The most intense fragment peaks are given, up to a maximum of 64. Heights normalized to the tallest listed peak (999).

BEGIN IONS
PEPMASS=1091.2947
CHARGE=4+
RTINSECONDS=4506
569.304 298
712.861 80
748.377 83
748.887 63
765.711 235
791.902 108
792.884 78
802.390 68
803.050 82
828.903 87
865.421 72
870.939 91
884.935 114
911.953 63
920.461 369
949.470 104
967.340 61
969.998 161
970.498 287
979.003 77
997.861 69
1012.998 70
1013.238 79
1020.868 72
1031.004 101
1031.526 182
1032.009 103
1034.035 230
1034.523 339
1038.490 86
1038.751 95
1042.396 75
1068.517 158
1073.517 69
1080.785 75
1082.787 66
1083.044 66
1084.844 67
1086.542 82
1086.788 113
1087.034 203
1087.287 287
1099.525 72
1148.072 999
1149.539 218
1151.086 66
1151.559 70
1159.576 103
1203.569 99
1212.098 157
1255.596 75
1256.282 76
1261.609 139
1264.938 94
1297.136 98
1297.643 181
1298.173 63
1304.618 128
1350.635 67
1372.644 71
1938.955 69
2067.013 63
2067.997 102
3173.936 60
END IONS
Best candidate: VLTHFFEREPPAASWAVQPHYQLPTAFRAEWEPPEAR picked at isotope +1 [probable]; else VLTHFFEREPPAASWAVQ[Deamidated]PHYQLPTAFRAEWEPPEAR [unlikely]
Molecular formula: C204H290N54O54
Backbone bonds with an ion: 14 of 36
Taxon: Homo sapiens
Order taken from the database: V1-E9, P10-A12, Q22-L23, P24-E32, P33-E35, A36-R37
Interpreted peaks for the first candidate:
m/z 569.30: y5
m/z 712.86: b12++
m/z 748.38: b13++
m/z 765.71: y19+++
m/z 791.90: b14++
m/z 828.90: y14++
m/z 884.94: b15++
m/z 911.95: b16-NH3++
m/z 920.46: b16++
m/z 949.47: y16++
m/z 970.00: b17++
m/z 970.50: b17++ isotope
m/z 1031.00: y17++
m/z 1034.04: b18++
m/z 1073.52: b19-H2O++
m/z 1086.54: prec-H2O++++
m/z 1086.79: prec-NH3++++
m/z 1087.03: prec-NH3++++ isotope
m/z 1087.29: prec-NH3++++ 2nd isotope
m/z 1099.53: y18++
m/z 1148.07: y19++
m/z 1151.09: b20++
m/z 1159.58: b9
m/z 1203.57: y20-NH3++
m/z 1212.10: y20++
m/z 1261.61: y21++
m/z 1264.94: b32+++
m/z 1297.14: y22++
m/z 1297.64: y22++ isotope
m/z 1372.64: b35+++
m/z 1938.96: b17
m/z 2067.01: b18

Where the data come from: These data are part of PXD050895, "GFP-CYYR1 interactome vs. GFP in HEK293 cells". Sample from Homo sapiens. Conditions of this sample: strain: HEK293; material: cell lysate; extract: GFP-Trap affinity pull-down. Enzyme: trypsin. These are HCD spectra acquired on Q Exactive HF-X.